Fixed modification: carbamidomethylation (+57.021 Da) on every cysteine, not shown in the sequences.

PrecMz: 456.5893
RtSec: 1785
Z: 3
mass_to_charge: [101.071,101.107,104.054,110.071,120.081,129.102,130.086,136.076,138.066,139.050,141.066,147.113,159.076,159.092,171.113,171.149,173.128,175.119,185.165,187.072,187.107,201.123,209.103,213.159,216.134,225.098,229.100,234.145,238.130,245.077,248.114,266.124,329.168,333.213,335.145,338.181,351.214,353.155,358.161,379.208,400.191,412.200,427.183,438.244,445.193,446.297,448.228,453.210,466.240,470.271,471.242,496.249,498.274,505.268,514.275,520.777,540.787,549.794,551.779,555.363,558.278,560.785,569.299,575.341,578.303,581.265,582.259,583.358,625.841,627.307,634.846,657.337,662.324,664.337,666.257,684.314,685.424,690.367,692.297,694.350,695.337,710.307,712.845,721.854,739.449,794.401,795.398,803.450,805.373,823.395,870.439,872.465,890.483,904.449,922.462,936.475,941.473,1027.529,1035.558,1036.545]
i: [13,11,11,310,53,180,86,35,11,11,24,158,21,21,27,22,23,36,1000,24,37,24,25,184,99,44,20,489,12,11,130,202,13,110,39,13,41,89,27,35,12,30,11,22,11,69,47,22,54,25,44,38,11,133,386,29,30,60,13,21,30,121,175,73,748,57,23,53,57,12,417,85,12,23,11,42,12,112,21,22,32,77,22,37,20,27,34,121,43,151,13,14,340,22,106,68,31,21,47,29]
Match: VIGAHSIDELVSK
Estimated confidence: almost certain, 99%
Modified residues: none
Elemental formula: C60H102N16O20
Monoisotopic mass: 1366.7456 Da
Precursor error: +0.3 ppm
Share of listed intensity explained: 75%
Cleavages seen: 12 of 12
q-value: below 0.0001
Protein's organism: Nezara viridula
Neutral mass: 1366.746 Da
Residues whose order the peaks leave open: none
Annotated peaks: 185.165 [a2], 578.303 [y11(2+)], 234.145 [y2], 634.846 [y12(2+)], 514.275 [y9(2+)], 890.483 [y8], 110.071 [imm H], 266.124 [internal GAH], 213.159 [b2], 129.102 [y1-H2O], 569.299 [y11-H2O(2+)], 147.113 [y1], 505.268 [y9-H2O(2+)], 803.450 [y7], 690.367 [y6], 333.213 [y3], 922.462 [b9], 216.134 [y2-H2O], 353.155 [internal GAHS], 130.086 [y1-NH3], 575.341 [y5], 446.297 [y4], 549.794 [y10(2+)], 625.841 [y12-H2O(2+)], 471.242 [internal IDEL], 225.098 [internal HS], 187.107 [internal VS], 379.208 [internal IGAH], 540.787 [y10-H2O(2+)], 358.161 [internal IDE], 171.113 [internal IG], 209.103 [internal AH], 201.123 [internal SI], 173.128 [internal SI-CO], 904.449 [b9-H2O], 453.210 [internal HSID], 872.465 [y8-H2O], 338.181 [internal HSI], 445.193 [internal SIDE], 245.077 [internal DE], 101.107 [imm K]

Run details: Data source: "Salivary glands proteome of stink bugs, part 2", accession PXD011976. Organism(s): Nezara viridula. Recorded for this sample: material: salivary glands; sex and stage: mature female; extract: soluble protein extract, trypsin digest. Proteolysis was carried out with trypsin. Spectrometer: Q Exactive Plus.